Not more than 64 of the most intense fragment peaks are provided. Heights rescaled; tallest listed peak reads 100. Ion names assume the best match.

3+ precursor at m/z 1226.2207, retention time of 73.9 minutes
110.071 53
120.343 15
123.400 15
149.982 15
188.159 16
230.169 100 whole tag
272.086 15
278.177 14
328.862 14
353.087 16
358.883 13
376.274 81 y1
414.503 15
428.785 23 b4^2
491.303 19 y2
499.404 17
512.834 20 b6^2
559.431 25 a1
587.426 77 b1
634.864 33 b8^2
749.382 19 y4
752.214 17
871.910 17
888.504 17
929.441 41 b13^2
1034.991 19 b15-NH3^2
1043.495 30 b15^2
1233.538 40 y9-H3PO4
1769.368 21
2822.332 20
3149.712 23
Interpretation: (tmt)-K(tmt)PATPAEDDEDDDIDLFGS(ph)DNEEEDK(tmt), probability 90%
PTMs: a TMT 6/10/11-plex tag on the N-terminus, a TMT 6/10/11-plex tag on K1, phosphorylation on S19 and a TMT 6/10/11-plex tag on K26 | Chemical formula: C143[13C]12H238N32[15N]3O65P | Precursor mass error: -1.2 ppm | Explained intensity: 61% | Bond coverage: 9 of 25 | From protein: Elongation factor 1-delta (EEF1D, P29692) | Position in protein: 144-169 | Taxon: Homo sapiens | Precursor neutral mass: 3675.640 Da

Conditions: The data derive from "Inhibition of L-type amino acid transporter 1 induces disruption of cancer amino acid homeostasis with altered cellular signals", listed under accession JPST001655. Sample origin: Homo sapiens. Sample conditions: material: biliary tract cancer cells; strain: KKU-055; time: 30 min; extract: Fe(III)-IMAC phosphopeptide enrichment. The sample was digested using trypsin. Instrument: Q Exactive.